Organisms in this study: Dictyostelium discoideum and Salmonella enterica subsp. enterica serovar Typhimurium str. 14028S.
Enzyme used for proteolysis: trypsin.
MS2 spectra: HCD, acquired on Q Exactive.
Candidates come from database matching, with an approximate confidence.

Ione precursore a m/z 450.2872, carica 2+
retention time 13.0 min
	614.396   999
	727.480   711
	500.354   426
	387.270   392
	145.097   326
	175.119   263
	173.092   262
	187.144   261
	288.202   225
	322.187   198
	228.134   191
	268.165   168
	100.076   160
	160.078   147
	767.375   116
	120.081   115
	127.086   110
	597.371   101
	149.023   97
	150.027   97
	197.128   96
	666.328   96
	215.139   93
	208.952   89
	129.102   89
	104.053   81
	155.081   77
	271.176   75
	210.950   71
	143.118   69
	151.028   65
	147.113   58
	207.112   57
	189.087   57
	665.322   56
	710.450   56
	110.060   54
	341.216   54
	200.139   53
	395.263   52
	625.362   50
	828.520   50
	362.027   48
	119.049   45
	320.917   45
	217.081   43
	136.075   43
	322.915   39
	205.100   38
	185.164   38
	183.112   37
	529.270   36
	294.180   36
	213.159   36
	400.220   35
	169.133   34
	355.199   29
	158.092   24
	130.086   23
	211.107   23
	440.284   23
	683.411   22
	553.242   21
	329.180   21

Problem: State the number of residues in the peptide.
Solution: It contains 8 residues.

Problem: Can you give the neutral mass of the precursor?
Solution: By the relation M = (m/z − 1.00728) × 2, M is 898.560 Da.

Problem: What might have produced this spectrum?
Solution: ATLNLVIR (confident)

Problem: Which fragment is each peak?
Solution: 175.119: y1 | 288.202: y2 | 387.270: y3 | 500.354: y4 | 614.396: y5 | 727.480: y6 | 828.520: y7 | 173.092: b2 | 400.220: b4 | 158.092: y1-NH3 | 271.176: y2-NH3 | 597.371: y5-NH3 | 710.450: y6-NH3 | 155.081: b2-H2O | 268.165: b3-H2O | 145.097: a2 | 185.164: LV-CO internal | 187.144: TL-CO internal | 197.128: TL-H2O internal | 200.139: LN-CO internal | 213.159: LV internal | 215.139: TL internal | 228.134: LN internal | 329.180: TLN internal | 341.216: LNL internal | 440.284: LNLV internal

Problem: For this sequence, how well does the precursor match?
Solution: Theoretical m/z = 450.2873, thus error = -0.2 ppm.

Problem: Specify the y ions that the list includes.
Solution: y1, y2, y3, y4, y5, y6 and y7.

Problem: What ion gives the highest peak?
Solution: That peak, m/z 614.396, is y5: the last 5 residues (NLVIR), charge 1+.